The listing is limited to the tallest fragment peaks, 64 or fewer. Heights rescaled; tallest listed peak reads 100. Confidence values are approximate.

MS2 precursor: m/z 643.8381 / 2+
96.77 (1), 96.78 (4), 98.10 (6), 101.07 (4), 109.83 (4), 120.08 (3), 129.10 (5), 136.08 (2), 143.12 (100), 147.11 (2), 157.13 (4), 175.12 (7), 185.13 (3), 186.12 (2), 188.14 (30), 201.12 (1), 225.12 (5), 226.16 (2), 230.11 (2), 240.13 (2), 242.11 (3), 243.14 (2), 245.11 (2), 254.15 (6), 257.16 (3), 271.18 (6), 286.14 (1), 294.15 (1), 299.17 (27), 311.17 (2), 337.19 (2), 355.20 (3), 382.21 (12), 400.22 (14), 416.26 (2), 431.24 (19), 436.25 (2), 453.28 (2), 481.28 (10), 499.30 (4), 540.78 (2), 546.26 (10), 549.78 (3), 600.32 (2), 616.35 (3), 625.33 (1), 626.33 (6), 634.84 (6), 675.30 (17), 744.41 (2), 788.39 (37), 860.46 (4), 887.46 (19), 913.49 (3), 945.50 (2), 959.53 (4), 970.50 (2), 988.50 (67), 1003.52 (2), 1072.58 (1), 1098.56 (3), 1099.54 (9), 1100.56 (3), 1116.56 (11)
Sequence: [Carbamidomethyl]-IQTVLEDGGAAR - 0.85 / none of these - 0.15
Modifications: carbamidomethylation on the N-terminus
Formula: C53H91N17O20
Matched intensity: 74%
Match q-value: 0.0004
Observed mass: 1285.662 Da
Order not fixed by the main ion series: G8-A11
Peak identities:
* 175.12 = y1
* 431.24 = y5
* 546.26 = y6
* 675.30 = y7
* 788.39 = y8
* 887.46 = y9
* 988.50 = y10
* 1116.56 = y11
* 299.17 = b2
* 400.22 = b3
* 1098.56 = y11-H2O
* 1099.54 = y11-NH3
* 549.78 = y11-H2O^2
* 382.21 = b3-H2O
* 481.28 = b4-H2O
* 143.12 = a1
* 271.18 = a2
* 634.84 = precursor-H2O^2
* 201.12 = int TV
* 225.12 = int LE-H2O
* 230.11 = int QT
* 243.14 = int LE
* 101.07 = imm. Q

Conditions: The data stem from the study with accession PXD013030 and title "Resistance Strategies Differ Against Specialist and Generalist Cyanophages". Sample conditions: organism: Synechococcus; treatment: cyanophage infection. The protein sample was treated with trypsin for digestion. Precursors were fragmented using HCD; instrument: Q Exactive.